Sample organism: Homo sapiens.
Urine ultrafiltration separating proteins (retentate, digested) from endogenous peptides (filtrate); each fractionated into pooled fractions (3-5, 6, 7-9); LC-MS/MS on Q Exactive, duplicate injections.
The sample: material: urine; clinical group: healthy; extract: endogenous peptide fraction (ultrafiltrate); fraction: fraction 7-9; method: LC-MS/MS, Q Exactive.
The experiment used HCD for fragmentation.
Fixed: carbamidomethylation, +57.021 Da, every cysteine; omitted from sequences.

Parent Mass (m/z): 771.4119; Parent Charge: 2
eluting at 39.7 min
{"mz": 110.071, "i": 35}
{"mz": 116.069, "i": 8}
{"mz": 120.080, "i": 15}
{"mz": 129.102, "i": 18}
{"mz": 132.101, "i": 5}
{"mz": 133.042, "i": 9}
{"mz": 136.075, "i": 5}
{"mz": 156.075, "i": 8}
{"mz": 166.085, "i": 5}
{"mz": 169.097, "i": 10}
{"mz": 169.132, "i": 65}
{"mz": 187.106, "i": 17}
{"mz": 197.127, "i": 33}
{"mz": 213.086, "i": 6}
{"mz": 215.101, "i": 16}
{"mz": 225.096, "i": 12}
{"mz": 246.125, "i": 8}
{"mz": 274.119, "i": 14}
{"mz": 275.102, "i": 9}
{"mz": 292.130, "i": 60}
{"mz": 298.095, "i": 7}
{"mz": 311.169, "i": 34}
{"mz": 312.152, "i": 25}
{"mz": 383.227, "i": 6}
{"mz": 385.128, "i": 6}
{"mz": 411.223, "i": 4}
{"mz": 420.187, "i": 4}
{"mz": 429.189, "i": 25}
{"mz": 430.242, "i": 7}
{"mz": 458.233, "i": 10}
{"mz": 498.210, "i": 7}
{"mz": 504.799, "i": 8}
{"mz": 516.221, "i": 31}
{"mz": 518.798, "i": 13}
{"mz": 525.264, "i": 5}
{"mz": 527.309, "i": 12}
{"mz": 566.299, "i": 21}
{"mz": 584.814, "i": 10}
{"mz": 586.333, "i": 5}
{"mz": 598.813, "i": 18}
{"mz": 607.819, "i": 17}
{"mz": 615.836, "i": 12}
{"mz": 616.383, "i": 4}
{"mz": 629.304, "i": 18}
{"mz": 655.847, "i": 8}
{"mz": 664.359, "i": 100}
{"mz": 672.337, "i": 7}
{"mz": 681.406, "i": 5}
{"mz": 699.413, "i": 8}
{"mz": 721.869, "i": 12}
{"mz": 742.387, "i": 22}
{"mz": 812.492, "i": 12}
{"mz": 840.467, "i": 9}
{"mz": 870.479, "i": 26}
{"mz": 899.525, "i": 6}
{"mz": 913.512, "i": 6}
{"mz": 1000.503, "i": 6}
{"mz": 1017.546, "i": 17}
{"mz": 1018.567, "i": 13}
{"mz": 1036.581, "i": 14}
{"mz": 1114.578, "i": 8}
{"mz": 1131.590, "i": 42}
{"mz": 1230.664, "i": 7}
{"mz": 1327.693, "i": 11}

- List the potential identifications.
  {"VDPVNFKLLSHCL": "confident, 99%"}

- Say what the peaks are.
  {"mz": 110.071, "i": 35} imm H
{"mz": 116.069, "i": 8} ?
{"mz": 120.080, "i": 15} imm F
{"mz": 129.102, "i": 18} ?
{"mz": 132.101, "i": 5} y1
{"mz": 133.042, "i": 9} imm C(cam)
{"mz": 136.075, "i": 5} ?
{"mz": 156.075, "i": 8} ?
{"mz": 166.085, "i": 5} ?
{"mz": 169.097, "i": 10} ?
{"mz": 169.132, "i": 65} internal-PV-CO
{"mz": 187.106, "i": 17} a2
{"mz": 197.127, "i": 33} internal-PV
{"mz": 213.086, "i": 6} internal-DP
{"mz": 215.101, "i": 16} b2
{"mz": 225.096, "i": 12} internal-SH
{"mz": 246.125, "i": 8} ?
{"mz": 274.119, "i": 14} y2-H2O
{"mz": 275.102, "i": 9} ?
{"mz": 292.130, "i": 60} y2
{"mz": 298.095, "i": 7} internal-HC
{"mz": 311.169, "i": 34} internal-PVN
{"mz": 312.152, "i": 25} b3
{"mz": 383.227, "i": 6} a4
{"mz": 385.128, "i": 6} internal-SHC
{"mz": 411.223, "i": 4} b4
{"mz": 420.187, "i": 4} ?
{"mz": 429.189, "i": 25} y3
{"mz": 430.242, "i": 7} ?
{"mz": 458.233, "i": 10} internal-PVNF
{"mz": 498.210, "i": 7} y4-H2O
{"mz": 504.799, "i": 8} b9-H2O^2+
{"mz": 516.221, "i": 31} y4
{"mz": 518.798, "i": 13} ?
{"mz": 525.264, "i": 5} b5
{"mz": 527.309, "i": 12} ?
{"mz": 566.299, "i": 21} y9^2+
{"mz": 584.814, "i": 10} ?
{"mz": 586.333, "i": 5} internal-PVNFK
{"mz": 598.813, "i": 18} ?
{"mz": 607.819, "i": 17} ?
{"mz": 615.836, "i": 12} y10^2+
{"mz": 616.383, "i": 4} ?
{"mz": 629.304, "i": 18} y5
{"mz": 655.847, "i": 8} y11-NH3^2+
{"mz": 664.359, "i": 100} y11^2+
{"mz": 672.337, "i": 7} b6
{"mz": 681.406, "i": 5} ?
{"mz": 699.413, "i": 8} internal-PVNFKL
{"mz": 721.869, "i": 12} y12^2+
{"mz": 742.387, "i": 22} y6
{"mz": 812.492, "i": 12} ?
{"mz": 840.467, "i": 9} ?
{"mz": 870.479, "i": 26} y7
{"mz": 899.525, "i": 6} ?
{"mz": 913.512, "i": 6} b8
{"mz": 1000.503, "i": 6} ?
{"mz": 1017.546, "i": 17} y8
{"mz": 1018.567, "i": 13} ?
{"mz": 1036.581, "i": 14} ?
{"mz": 1114.578, "i": 8} y9-NH3
{"mz": 1131.590, "i": 42} y9
{"mz": 1230.664, "i": 7} y10
{"mz": 1327.693, "i": 11} y11

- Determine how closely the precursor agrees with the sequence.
  Theoretical m/z = 771.4109, thus error = +1.3 ppm.

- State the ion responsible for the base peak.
  The ion at m/z 664.359 is y11^2+, corresponding to the last 11 residues (PVNFKLLSHCL), charge 2+.

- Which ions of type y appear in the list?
  y1, y2, y3, y4, y5, y6, y7, y8, y9, y10, y11 and y12.

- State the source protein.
  Hemoglobin subunit alpha (HBA1, P69905), residues 94 to 106 (other genes whose proteins hold it: 1).